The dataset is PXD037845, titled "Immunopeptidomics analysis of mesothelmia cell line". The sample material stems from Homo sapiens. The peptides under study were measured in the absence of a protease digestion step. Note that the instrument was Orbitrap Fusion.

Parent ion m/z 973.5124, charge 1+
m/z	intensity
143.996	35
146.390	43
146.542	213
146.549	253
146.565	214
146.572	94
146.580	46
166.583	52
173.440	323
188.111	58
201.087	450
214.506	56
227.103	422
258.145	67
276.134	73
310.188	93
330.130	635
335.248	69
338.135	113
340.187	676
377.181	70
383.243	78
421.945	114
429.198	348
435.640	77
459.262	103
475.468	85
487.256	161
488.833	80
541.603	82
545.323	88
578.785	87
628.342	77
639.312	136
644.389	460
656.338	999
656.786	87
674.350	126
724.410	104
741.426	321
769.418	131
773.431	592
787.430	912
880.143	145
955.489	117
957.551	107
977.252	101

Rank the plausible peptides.
AEEVARLW (confidence 99%)

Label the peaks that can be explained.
{"b2": 201.087, "b3": 330.130, "b4": 429.198, "y4": 545.323, "a6": 628.342, "b6-NH3": 639.312, "y5": 644.389, "b6": 656.338, "a7": 741.426, "b7": 769.418, "y6": 773.431}

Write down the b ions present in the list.
b2, b3, b4, b6 and b7.